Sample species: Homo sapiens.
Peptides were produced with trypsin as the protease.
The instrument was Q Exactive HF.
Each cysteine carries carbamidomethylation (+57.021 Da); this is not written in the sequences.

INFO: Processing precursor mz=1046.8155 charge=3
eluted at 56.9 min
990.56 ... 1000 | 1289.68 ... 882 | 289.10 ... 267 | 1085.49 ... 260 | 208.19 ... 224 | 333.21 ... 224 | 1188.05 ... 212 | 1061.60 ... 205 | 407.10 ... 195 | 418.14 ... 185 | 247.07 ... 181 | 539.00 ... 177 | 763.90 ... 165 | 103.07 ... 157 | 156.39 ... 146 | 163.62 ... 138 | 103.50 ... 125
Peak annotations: 333.21 -> y3, 990.56 -> y9, 1061.60 -> y10, 1289.68 -> y12, 247.07 -> b2, 407.10 -> b3, 289.10 -> int(CQ), 418.14 -> int(CQE)
Top hit: MDCQETPEGYKVM(ox)YTPMAPGNYLISVK
ID confidence: low, 60%
Runners-up: none of these - low, 40%